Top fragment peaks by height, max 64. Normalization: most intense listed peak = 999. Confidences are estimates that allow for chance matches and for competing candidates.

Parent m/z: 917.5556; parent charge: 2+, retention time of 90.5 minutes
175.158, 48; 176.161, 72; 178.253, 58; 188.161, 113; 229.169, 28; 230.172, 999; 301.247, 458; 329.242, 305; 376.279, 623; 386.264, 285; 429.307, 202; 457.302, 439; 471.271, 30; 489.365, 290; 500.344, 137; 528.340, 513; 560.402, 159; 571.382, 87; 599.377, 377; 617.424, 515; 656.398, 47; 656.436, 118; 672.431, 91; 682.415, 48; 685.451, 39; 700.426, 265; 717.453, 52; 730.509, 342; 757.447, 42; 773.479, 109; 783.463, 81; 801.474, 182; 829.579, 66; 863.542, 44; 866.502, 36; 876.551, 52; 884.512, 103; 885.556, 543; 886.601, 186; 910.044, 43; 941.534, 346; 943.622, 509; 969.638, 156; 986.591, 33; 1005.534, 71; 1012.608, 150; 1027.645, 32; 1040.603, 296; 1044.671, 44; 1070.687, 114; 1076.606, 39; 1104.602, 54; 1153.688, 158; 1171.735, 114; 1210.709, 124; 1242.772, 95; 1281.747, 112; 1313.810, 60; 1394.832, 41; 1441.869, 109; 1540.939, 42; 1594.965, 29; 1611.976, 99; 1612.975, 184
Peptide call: (+229.16)-VGAAATTM(+15.99)GVIGAIK(+229.16)
Reliability: 99%
PTMs: a TMT 6/10/11-plex tag on the N-terminus, oxidation on M8 and a TMT 6/10/11-plex tag on K15; Monoisotopic mass: 1833.0800 Da; Error: +9.1 ppm; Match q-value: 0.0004; Source protein: 3-chloro-4-hydroxyphenylacetate reductive dehalogenase (cprA, P81594); Location: 20-34; Species: Desulfitobacterium hafniense
Ion assignments: 230.172: tag ion, 301.247: a1, 329.242: b1, 376.279: y1, 386.264: b2, 429.307: a3, 457.302: b3, 489.365: y2, 500.344: a4, 528.340: b4, 560.402: y3, 571.382: a5, 599.377: b5, 617.424: y4, 672.431: a6, 682.415: b6-H2O, 700.426: b6, 730.509: y5, 773.479: a7, 783.463: b7-H2O, 801.474: b7, 829.579: y6, 884.512: b8-CH4SO, 885.556: precursor-CH4SO^2, 886.601: y7, 941.534: b9-CH4SO, 969.638: y8-CH4SO, 1005.534: b9, 1040.603: b10-CH4SO, 1070.687: y9-CH4SO, 1076.606: a10, 1104.602: b10, 1153.688: b11-CH4SO, 1171.735: y10-CH4SO, 1210.709: b12-CH4SO, 1242.772: y11-CH4SO, 1281.747: b13-CH4SO, 1313.810: y12-CH4SO, 1394.832: b14-CH4SO, 1441.869: y14-CH4SO

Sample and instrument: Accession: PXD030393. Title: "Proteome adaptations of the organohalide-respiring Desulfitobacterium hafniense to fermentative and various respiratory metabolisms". Species sampled: Desulfitobacterium hafniense DCB-2. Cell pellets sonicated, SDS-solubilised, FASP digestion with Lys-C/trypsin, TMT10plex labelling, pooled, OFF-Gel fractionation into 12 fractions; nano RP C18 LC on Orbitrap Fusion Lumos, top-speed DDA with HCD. Proteolytic enzyme: trypsin. Data were collected with HCD fragmentation on Orbitrap Fusion Lumos.